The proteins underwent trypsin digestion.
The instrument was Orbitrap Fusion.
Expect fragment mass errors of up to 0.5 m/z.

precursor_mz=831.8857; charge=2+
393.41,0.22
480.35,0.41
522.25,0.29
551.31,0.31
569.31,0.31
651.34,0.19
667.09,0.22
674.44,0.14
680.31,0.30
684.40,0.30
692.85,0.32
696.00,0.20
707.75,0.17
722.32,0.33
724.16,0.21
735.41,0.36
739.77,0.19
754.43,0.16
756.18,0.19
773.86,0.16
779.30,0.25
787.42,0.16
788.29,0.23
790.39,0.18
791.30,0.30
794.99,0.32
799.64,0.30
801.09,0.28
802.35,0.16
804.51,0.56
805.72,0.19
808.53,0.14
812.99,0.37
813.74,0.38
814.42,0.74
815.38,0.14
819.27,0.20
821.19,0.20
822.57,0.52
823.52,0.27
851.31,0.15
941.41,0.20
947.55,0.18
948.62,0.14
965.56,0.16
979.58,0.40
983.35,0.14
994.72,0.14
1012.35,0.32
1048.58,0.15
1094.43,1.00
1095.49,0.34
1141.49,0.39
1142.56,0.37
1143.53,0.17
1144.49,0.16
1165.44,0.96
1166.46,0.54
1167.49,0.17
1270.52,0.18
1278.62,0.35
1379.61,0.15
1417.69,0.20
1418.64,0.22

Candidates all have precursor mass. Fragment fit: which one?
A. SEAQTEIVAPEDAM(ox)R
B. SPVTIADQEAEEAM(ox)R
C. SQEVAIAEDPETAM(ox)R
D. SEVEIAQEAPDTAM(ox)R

B

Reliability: very strong, 99%
Identified fragments:
| m/z | ion |
|---|---|
| 522.25 | y4 |
| 651.34 | y5 |
| 722.32 | y6 |
| 851.31 | y7 |
| 979.58 | y8 |
| 1094.43 | y9 |
| 1165.44 | y10 |
| 1278.62 | y11 |
| 1379.61 | y12 |
| 739.77 | y13 2+ |
| 788.29 | y14 2+ |
| 569.31 | b6 |
| 684.40 | b7 |
| 941.41 | b9 |
| 1012.35 | b10 |
| 1141.49 | b11 |
| 1270.52 | b12 |
| 480.35 | b5-H2O |
| 551.31 | b6-H2O |
| 822.57 | prec-H2O 2+ |
| 1095.49 | y9 isotope |
| 1166.46 | y10 isotope |